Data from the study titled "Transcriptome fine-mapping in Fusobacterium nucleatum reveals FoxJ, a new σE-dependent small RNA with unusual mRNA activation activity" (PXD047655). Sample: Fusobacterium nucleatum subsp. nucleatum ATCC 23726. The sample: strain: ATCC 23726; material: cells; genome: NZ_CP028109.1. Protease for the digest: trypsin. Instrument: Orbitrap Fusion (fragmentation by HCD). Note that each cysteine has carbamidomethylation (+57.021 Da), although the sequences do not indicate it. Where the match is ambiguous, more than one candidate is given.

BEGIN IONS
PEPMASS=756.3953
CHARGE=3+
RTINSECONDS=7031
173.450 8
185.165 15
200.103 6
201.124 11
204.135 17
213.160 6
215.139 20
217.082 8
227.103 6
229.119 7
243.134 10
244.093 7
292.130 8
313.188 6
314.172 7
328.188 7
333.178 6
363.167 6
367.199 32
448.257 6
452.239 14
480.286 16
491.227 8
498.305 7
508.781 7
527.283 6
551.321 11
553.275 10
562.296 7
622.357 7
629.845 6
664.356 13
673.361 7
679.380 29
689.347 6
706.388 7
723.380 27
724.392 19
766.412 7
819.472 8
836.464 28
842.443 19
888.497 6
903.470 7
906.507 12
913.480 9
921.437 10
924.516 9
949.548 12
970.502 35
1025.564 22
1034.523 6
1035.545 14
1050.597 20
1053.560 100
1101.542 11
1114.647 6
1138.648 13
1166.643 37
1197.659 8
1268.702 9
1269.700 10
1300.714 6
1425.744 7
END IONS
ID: EVLRPEISELMGAYGAALYGK
Confidence: 0.99
Monoisotopic mass: 2266.1668 Da
Intensity explained: 64%
Bonds covered: 14 of 20
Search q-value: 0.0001
Source protein: Putative CoA-substrate-specific enzyme activase (HMPREF0397_0893, D5RCF8)
Annotation: 185.165 VL-CO internal; 200.103 GAA internal; 201.124 a2; 204.135 y2; 213.160 VL internal; 215.139 EI-CO internal; 217.082 SE internal; 227.103 PE internal; 229.119 b2; 243.134 EI internal; 292.130 GAY internal; 313.188 GAAL internal; 363.167 AYGA internal; 367.199 y3; 480.286 y4; 498.305 b4; 527.283 b9^2+; 551.321 y5; 622.357 y6; 679.380 y7; 706.388 b6-H2O; 819.472 b7-H2O; 842.443 y8; 906.507 b8-H2O; 913.480 y9; 924.516 b8; 970.502 y10; 1025.564 a9; 1035.545 b9-H2O; 1053.560 b9; 1101.542 y11; 1138.648 a10; 1166.643 b10; 1425.744 b13